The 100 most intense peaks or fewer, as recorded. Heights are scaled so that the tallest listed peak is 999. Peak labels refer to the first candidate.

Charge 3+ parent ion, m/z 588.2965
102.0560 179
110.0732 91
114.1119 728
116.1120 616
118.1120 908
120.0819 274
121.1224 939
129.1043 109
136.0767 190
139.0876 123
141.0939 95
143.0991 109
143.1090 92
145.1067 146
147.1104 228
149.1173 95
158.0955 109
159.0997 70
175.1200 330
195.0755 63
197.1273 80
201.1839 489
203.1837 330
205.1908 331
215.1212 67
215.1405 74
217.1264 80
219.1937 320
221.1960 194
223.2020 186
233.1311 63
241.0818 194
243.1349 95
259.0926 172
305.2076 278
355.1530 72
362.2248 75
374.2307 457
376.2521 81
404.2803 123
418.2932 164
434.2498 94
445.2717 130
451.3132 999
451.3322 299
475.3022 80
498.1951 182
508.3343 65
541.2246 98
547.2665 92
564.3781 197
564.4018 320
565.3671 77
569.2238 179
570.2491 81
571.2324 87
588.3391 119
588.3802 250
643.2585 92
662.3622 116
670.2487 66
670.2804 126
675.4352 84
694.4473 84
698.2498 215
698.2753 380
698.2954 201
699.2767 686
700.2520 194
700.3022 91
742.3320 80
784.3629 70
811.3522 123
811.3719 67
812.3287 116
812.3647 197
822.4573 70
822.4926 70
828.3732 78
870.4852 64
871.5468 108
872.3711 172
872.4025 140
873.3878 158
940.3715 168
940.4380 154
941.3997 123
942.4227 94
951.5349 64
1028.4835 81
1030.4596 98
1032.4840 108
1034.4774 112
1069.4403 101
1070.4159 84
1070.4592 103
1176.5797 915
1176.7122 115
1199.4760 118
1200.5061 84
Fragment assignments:
- reporter, 114.11
- reporter, 116.11
- reporter, 118.11
- reporter, 121.12
- b1+, 434.25
- y1+, 451.31
- y2+, 564.40
- y3-H2O+, 675.44
- y4-H2O+, 822.46
- b6+, 1070.46
- b7+, 1199.48
Rank 1: (itraq8)-ENDMEM(ox)EIK(itraq8)
Certainty: possible
Close rivals: (itraq8)-ENDM(ox)EMEIK(itraq8), possible
Same sequence; the site is what is uncertain.
Organism: Felis catus
Observed mass: 1761.868 Da

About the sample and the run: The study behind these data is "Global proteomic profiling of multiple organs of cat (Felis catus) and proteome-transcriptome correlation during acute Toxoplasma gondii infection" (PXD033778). Source species: Felis catus. Sample conditions: time: 7 days post-infection. Digestion enzyme: trypsin. Tandem mass spectra were obtained on TripleTOF 5600.